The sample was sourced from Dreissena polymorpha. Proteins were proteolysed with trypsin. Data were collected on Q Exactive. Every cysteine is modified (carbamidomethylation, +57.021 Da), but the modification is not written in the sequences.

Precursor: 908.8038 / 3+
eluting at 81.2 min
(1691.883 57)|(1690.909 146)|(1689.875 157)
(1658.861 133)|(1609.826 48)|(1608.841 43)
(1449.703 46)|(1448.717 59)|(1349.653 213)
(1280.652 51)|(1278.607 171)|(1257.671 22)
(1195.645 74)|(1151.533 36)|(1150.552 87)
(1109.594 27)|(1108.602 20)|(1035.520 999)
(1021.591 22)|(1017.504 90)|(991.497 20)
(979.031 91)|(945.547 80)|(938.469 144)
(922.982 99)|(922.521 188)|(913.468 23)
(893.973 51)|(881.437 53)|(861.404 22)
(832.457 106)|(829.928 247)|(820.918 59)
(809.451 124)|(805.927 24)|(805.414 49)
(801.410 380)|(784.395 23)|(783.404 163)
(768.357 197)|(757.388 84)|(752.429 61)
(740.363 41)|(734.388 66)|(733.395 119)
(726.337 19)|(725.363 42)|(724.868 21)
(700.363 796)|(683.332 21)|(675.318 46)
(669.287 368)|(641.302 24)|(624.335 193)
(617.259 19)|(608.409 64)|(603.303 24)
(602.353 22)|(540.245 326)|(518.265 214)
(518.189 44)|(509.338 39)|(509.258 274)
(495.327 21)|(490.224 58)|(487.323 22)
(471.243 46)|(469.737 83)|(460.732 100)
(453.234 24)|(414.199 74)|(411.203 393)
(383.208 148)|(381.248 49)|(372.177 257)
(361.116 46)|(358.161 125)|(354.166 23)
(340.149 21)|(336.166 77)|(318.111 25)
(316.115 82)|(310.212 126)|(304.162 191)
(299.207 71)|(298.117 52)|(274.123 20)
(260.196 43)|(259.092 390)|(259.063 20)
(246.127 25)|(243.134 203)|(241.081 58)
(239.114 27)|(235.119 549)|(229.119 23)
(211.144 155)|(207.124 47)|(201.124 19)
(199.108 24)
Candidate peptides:
1. [Gln->pyro-Glu]-QWIEEVLGKPLVAGADPHTPLGEER 99%
Mods: cyclisation to pyroglutamate on the N-terminus; Molecular formula: C123H190N32O38; Monoisotopic mass: 2723.3919 Da; Matched intensity: 78%; Taxon: Dreissena polymorpha; Residues the ladder does not order: Q1-W2, P10-L11, G14-A15, G22-E23, E24-R25
Peak labels:
mz,ion
304.162,y2
490.224,y4
603.303,y5
700.363,y6
801.410,y7
469.737,y8²⁺
1035.520,y9
518.265,y9²⁺
1150.552,y10
1278.607,y12
1349.653,y13
675.318,y13²⁺
1448.717,y14
724.868,y14²⁺
1658.861,y16
829.928,y16²⁺
979.031,y19²⁺
298.117,b2
411.203,b3
540.245,b4
669.287,b5
768.357,b6
881.437,b7
938.469,b8
1689.875,b16
893.973,b17²⁺
683.332,y6-NH3
783.404,y7-H2O
460.732,y8-H2O²⁺
1017.504,y9-H2O
509.258,y9-H2O²⁺
820.918,y16-H2O²⁺
1109.594,b21-NH3²⁺
383.208,a3
740.363,a6
199.108,int TP
201.124,int EV-CO
207.124,int PH-CO
211.144,int PL
229.119,int EV
235.119,int PH
239.114,int HT
241.081,int EE-H2O
243.134,int IE
259.092,int EE
299.207,int LGK
310.212,int PLV
316.115,int GEE
336.166,int PHT
340.149,int EEV-H2O
354.166,int IEE-H2O
358.161,int EEV
372.177,int IEE
381.248,int PLVA
471.243,int IEEV